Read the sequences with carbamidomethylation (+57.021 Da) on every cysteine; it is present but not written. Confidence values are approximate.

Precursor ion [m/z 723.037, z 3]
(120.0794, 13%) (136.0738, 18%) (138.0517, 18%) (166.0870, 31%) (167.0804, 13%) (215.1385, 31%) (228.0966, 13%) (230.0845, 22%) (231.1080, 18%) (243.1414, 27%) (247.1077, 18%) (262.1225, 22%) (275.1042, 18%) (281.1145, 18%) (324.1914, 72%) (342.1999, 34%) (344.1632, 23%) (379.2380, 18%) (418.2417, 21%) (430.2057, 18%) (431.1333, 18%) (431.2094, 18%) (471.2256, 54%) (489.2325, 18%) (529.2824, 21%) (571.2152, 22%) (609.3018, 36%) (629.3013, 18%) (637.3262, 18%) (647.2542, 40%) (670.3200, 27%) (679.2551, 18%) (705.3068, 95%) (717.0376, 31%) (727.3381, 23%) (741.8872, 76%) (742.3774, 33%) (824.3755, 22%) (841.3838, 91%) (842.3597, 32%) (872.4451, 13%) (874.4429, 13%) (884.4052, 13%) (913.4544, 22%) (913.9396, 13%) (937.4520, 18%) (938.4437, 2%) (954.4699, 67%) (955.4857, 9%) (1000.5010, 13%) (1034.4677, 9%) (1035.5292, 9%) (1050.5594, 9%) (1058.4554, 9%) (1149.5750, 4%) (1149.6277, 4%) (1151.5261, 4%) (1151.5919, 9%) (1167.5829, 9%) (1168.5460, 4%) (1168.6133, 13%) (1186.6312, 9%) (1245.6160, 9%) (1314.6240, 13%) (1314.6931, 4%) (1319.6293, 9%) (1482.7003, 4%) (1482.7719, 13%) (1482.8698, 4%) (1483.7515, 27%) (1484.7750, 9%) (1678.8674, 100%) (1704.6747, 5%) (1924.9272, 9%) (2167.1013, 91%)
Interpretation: EIVM[Oxidation]PVPAFNVINGGSHAGNK
Confidence: fairly confident
Also possible: nothing close
Modified residues: oxidation on M4
Chemical formula: C95H151N27O29S
Monoisotopic mass: 2166.0892 Da
Share of listed intensity explained: 52%
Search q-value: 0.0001
Stretches of unproven order: E1-I2, P5-V6, P7-A8, N10-V11, G15-K21
Fragment ions: y7 at 670.3200, y8 at 727.3381, y9 at 841.3838, y10 at 954.4699, y12 at 1167.5829, y13 at 1314.6240, y15 at 1482.7719, y15^2 at 741.8872, y17 at 1678.8674, y18^2 at 913.4544, y18^3 at 609.3018, y19 at 1924.9272, b3 at 342.1999, b4 at 489.2325, b9 at 1000.5010, y2-H2O at 243.1414, y9-NH3 at 824.3755, y10-NH3 at 937.4520, y11-H2O at 1035.5292, y12-H2O at 1149.5750, b3-H2O at 324.1914, b4-H2O at 471.2256, b10-CH4SO at 1050.5594, b11-CH4SO at 1149.6277, a2 at 215.1385, parent-H2O^3 at 717.0376, int. VM[Oxidation] at 247.1077, int. VM[Oxidation]P at 344.1632, int. PAFN at 430.2057, imm(F) at 120.0794

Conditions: Conditions of this sample: organism: Physcomitrella patens. The peptides result from digestion with trypsin. The instrument was TripleTOF 5600.